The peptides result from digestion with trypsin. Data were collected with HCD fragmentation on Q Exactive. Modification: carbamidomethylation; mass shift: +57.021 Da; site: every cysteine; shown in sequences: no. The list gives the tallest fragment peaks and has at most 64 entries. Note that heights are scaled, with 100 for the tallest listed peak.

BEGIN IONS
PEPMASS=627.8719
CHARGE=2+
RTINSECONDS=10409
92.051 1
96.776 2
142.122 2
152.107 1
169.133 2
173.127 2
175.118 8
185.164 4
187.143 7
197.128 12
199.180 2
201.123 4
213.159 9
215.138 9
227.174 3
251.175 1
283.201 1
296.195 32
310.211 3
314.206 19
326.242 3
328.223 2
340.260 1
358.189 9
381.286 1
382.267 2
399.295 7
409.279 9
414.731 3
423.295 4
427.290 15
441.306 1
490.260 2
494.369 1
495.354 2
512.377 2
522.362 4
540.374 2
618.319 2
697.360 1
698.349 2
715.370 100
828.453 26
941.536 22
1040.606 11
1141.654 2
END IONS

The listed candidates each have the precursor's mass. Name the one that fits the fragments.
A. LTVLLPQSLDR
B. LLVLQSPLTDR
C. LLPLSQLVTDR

A = LTVLLPQSLDR. Count the b and y ions that match: 14 for A, 4 for B and 4 for C.

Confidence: near certain
What each peak is: 173.127 -> int. TV-CO | 175.118 -> y1 | 185.164 -> int. VL-CO | 187.143 -> a2 | 197.128 -> b2-H2O | 199.180 -> int. LL-CO | 201.123 -> int. TV | 213.159 -> int. VL | 215.138 -> b2 | 227.174 -> int. LL | 296.195 -> b3-H2O | 314.206 -> b3 | 326.242 -> int. VLL | 358.189 -> y6²⁺ | 399.295 -> a4 | 409.279 -> b4-H2O | 414.731 -> y7²⁺ | 423.295 -> int. VLLP | 427.290 -> b4 | 490.260 -> y4 | 512.377 -> a5 | 522.362 -> b5-H2O | 540.374 -> b5 | 618.319 -> y5 | 697.360 -> y6-H2O | 698.349 -> y6-NH3 | 715.370 -> y6 | 828.453 -> y7 | 941.536 -> y8 | 1040.606 -> y9 | 1141.654 -> y10